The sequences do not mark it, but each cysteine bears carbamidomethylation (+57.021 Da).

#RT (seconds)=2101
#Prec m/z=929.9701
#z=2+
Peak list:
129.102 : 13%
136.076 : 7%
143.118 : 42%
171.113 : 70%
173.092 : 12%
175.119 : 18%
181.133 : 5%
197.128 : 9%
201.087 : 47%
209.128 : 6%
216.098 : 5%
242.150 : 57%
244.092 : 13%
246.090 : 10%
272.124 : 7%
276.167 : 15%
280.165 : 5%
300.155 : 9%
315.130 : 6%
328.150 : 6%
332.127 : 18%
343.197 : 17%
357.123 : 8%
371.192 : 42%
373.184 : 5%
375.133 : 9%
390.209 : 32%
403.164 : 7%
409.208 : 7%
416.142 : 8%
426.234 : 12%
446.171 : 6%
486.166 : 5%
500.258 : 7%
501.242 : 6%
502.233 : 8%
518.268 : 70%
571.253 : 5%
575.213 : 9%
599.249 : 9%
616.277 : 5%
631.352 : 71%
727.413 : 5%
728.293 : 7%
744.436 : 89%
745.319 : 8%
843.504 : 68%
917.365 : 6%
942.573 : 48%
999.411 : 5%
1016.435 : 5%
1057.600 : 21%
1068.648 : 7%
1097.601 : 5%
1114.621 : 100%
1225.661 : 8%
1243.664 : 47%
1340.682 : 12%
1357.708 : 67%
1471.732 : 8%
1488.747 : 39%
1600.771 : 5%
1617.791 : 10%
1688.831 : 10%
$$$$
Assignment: AVAEMNEGDVVLLQNTR (confidence 0.99)
Modified residues: none; Theoretical neutral mass: 1857.9255 Da; Precursor error: +0.1 ppm; Backbone bonds with an ion: 15 of 16; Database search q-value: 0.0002; From protein: Phosphoglycerate kinase (pgk, C7GDN2); Residues: 106-122; Measured neutral mass: 1857.926 Da; Order taken from the database: A1-V2
Peak identities: 175.119 [y1], 276.167 [y2], 390.209 [y3], 518.268 [y4], 631.352 [y5], 744.436 [y6], 843.504 [y7], 942.573 [y8], 1057.600 [y9], 1114.621 [y10], 1243.664 [y11], 1357.708 [y12], 1488.747 [y13], 1617.791 [y14], 1688.831 [y15], 171.113 [b2], 242.150 [b3], 371.192 [b4], 502.233 [b5], 616.277 [b6], 745.319 [b7], 917.365 [b9], 1016.435 [b10], 373.184 [y3-NH3], 500.258 [y4-H2O], 501.242 [y4-NH3], 727.413 [y6-NH3], 1097.601 [y10-NH3], 1225.661 [y11-H2O], 1340.682 [y12-NH3], 1471.732 [y13-NH3], 1600.771 [y14-NH3], 599.249 [b6-NH3], 728.293 [b7-NH3], 999.411 [b10-NH3], 143.118 [a2], 343.197 [a4], 173.092 [internal AE-CO], 201.087 [internal AE], 216.098 [internal NT], 244.092 [internal NE], 246.090 [internal MN], 272.124 [internal GDV], 300.155 [internal VAE], 332.127 [internal AEM], 357.123 [internal EMN-H2O], 375.133 [internal EMN], 416.142 [internal NEGD], 446.171 [internal AEMN]

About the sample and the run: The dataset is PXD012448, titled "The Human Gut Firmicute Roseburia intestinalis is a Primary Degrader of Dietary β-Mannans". The origin of the sample is Roseburia intestinalis L1-82. Sample conditions: strain: L1-82; genome: PRJNA30005; medium: YCFA with 0.5% acetylated galactoglucomannan; time: mid-exponential phase. enzyme=trypsin. Acquisition: HCD on Q Exactive.